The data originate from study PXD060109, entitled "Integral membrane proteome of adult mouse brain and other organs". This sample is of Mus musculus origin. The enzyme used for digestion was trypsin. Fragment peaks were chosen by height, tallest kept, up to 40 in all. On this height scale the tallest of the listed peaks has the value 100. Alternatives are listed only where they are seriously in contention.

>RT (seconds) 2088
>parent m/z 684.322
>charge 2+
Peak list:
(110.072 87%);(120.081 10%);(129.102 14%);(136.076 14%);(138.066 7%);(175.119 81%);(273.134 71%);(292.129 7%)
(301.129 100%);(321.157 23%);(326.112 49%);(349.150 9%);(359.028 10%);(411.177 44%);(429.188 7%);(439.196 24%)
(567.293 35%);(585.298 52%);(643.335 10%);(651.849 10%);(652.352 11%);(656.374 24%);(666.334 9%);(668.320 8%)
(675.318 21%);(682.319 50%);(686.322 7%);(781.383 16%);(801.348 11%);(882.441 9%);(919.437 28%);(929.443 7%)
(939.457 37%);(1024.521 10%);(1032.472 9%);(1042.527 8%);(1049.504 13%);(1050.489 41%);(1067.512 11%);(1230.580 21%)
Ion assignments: 175.119 [y1] | 326.112 [y2] | 439.196 [y3] | 567.293 [y4] | 682.319 [y5] | 781.383 [y6] | 882.441 [y7] | 939.457 [y8] | 1067.512 [y9] | 1230.580 [y10] | 301.129 [b2] | 429.188 [b3] | 686.322 [b6] | 801.348 [b7] | 929.443 [b8] | 1042.527 [b9] | 1049.504 [y9-H2O] | 1050.489 [y9-NH3] | 411.177 [b3-H2O] | 668.320 [b6-H2O] | 1024.521 [b9-H2O] | 273.134 [a2] | 675.318 [p-H2O 2+] | 292.129 [YQ internal] | 349.150 [YQG internal] | 110.072 [immonium H] | 136.076 [immonium Y]
Ranking:
1) HYQGTVDKLC(+47.98)R (confidence 0.90)
Elemental formula: C56H90N18O20S | Calculated monoisotopic mass: 1366.6299 Da | Intensity explained: 79% | Cleavages seen: 10 of 10 | Source protein: Syntaxin-binding protein 1 (Stxbp1, O08599) | Protein positions: 357-367 | Measured neutral mass: 1366.629 Da | Order not shown by the fragments: none